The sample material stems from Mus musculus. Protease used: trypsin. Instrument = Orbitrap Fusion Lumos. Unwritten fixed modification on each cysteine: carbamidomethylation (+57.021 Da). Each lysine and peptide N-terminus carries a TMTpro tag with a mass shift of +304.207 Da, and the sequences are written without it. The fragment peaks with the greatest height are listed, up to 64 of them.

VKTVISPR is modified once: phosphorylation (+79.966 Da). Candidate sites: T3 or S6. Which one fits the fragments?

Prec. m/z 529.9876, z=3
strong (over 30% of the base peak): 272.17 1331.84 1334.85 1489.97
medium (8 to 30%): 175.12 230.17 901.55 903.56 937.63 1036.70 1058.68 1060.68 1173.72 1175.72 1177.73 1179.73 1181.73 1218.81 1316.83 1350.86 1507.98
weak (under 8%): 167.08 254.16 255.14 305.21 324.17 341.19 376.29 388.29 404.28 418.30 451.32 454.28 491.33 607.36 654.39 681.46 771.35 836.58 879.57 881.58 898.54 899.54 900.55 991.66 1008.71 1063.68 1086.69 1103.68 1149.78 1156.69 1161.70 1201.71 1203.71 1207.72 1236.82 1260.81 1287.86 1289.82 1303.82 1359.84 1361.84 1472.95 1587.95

It sits on S6: VKTVIS[Phospho]PR. S6 accounts for b3 at 937.63, b4 at 1036.70 and b5 at 1149.78, which T3 cannot do.

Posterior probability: 99%
Peak annotations: 175.12 is y1 +R, 272.17 is y2 +P, 404.28 is b1 +V, 836.58 is b2 +K, 937.63 is b3 +T, 1036.70 is b4 +V, 1149.78 is b5 +I, 254.16 is y2-H2O, 255.14 is y2-NH3, 341.19 is y3-H3PO4, 454.28 is y4-H3PO4, 654.39 is y6-H3PO4, 1086.69 is y7-H3PO4, 1218.81 is b6-H3PO4, 376.29 is a1, 1008.71 is a4, 1587.95 is precursor, 305.21 is tag ion